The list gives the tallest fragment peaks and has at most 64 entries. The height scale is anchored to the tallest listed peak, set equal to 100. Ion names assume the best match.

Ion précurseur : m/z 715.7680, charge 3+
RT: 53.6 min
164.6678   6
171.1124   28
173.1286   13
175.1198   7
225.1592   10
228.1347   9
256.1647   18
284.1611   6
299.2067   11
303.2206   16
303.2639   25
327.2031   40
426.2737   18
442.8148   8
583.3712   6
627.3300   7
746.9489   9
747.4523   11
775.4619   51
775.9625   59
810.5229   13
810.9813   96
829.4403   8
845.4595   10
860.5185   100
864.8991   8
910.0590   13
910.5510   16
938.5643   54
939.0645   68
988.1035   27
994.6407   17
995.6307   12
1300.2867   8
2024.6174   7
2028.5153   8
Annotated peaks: y1 +R 175.1198, y7 810.5229, y8 +K(+56.03) 994.6407, y13++ 746.9489, y14++ +G 775.4619, y15++ +A 810.9813, y16++ +V 860.5185, y17++ +V 910.0590, y18++ +G 938.5643, y19++ +V 988.1035, b2 +AV 171.1124, b4 +VG 327.2031, b5 +V 426.2737, a4 299.2067, internal-VAG 228.1347, internal-K(+56.03)A 256.1647, y13++ isotope 747.4523, y14++ isotope 775.9625, y18++ isotope 939.0645
Peptide: AVVGVVAGGGRIDK(+56.03)PILK(+56.03)AGR
Certainty: 0.90
Mods: propionylation on K14 and propionylation on K18
Formula: C96H169N29O26
Monoisotopic mass: 2144.2794 Da
Cleavages seen: 10 of 20
Order not fixed by the main ion series: A1-V2, G9-D13, P15-G20

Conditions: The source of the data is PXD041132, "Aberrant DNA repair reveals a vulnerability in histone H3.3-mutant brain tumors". In terms of species, the sample is from Homo sapiens. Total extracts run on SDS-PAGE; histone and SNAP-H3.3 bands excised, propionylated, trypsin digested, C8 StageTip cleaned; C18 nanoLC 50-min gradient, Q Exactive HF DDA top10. Sample conditions: run type: blank. Protease used: trypsin. Tandem mass spectra were obtained on Q Exactive HF by means of HCD fragmentation.